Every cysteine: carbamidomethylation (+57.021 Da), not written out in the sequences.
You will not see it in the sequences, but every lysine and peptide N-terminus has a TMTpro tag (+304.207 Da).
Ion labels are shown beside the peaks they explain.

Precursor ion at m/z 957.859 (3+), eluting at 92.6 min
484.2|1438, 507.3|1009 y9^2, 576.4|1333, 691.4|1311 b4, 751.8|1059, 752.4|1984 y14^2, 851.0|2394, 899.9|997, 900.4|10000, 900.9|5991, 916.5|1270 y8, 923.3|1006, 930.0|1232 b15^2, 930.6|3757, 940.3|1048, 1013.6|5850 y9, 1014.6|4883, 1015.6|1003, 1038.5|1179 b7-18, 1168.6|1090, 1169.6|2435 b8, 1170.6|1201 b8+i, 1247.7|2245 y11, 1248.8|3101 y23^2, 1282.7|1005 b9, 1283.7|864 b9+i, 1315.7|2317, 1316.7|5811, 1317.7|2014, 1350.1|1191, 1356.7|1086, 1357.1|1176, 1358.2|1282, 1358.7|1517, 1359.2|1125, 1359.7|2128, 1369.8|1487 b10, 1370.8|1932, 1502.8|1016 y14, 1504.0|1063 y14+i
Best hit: ATTLYDSLLSPSAPHPPSSPFLIR
Confidence: fairly confident
Mods: only the fixed ones; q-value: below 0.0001; Organism: Streptomyces formicae

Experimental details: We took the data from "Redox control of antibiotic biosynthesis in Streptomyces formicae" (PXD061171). The sample comes from Streptomyces formicae. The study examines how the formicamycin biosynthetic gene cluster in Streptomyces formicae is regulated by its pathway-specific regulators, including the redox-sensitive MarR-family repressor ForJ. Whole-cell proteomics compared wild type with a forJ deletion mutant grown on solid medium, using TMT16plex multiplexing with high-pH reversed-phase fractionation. The sample: material: whole-cell biomass; medium: SFM agar; time: 5 days growth. Peptides were produced with trypsin as the protease. These are CID spectra acquired on Orbitrap Eclipse. MS2 resolution: low (0.5 m/z tolerance).